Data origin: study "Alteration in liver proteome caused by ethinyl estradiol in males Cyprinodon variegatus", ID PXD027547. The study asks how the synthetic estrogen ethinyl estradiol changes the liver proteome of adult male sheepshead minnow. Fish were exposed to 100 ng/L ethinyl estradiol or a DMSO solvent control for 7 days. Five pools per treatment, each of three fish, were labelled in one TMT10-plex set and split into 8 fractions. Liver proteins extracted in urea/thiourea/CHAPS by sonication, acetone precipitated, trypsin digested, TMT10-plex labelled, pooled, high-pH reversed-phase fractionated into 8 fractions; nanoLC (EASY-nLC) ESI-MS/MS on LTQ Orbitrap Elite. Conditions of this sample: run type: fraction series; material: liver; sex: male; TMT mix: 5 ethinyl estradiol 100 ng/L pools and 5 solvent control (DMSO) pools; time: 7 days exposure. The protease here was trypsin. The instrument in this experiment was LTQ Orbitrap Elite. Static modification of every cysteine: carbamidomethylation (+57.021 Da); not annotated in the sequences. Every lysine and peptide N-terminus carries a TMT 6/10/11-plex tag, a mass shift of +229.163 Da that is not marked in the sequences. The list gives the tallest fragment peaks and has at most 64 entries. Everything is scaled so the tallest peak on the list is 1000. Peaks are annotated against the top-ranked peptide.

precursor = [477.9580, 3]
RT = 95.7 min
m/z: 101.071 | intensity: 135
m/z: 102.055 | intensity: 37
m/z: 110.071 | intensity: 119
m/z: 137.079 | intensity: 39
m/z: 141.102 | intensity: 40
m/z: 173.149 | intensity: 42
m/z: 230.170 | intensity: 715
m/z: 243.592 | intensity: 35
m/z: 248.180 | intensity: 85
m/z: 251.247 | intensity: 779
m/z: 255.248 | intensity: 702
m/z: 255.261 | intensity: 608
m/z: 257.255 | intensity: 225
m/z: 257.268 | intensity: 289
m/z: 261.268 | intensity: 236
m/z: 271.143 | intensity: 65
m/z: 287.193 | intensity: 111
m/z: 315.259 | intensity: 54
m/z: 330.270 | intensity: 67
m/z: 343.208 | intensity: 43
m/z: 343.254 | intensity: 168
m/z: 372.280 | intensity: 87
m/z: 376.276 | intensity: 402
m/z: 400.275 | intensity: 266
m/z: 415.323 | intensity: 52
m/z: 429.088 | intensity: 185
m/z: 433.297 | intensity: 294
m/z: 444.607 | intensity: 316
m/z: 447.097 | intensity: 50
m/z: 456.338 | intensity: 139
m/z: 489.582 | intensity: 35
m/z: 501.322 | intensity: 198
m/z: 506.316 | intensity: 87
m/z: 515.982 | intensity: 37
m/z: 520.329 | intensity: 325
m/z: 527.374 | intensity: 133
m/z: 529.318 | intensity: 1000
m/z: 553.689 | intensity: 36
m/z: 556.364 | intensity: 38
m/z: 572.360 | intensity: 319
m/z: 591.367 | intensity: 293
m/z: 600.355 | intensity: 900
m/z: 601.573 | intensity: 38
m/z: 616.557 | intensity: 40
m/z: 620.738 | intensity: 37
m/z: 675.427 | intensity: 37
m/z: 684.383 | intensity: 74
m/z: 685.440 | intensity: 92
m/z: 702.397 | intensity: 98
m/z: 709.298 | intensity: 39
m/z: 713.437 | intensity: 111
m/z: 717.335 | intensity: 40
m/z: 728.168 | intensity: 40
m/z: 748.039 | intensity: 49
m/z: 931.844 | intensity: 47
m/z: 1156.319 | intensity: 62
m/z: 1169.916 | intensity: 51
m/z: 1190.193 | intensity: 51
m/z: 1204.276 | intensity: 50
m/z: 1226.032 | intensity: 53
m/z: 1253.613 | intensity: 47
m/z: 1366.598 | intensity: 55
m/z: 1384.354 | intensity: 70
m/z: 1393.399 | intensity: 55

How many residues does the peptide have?
Length: 10 residues.

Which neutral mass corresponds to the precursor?
From (m/z − 1.00728) × 3 we get 1430.852 Da.

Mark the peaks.
  376.276 y1
  433.297 y2
  520.329 y3
  591.367 y4
  287.193 b1
  400.275 b2
  529.318 b3
  600.355 b4
  713.437 b5
  702.397 y5-NH3
  372.280 a2
  501.322 a3
  572.360 a4
  685.440 a5
  101.071 immonium Q
  102.055 immonium E
  230.170 intact tag

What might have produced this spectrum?
GLEALQASGK, 99%

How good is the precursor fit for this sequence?
Theory gives m/z 477.9572; the error is then +1.6 ppm.

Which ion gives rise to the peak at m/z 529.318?
The peak at m/z 529.318 is assigned to b3, which represents the first 3 residues (GLE), charge 1+.

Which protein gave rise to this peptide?
alcohol dehydrogenase (NADP(+)) (A0A3Q2DG47), residues 150 to 159 (not unique: other genes encoding it, 1).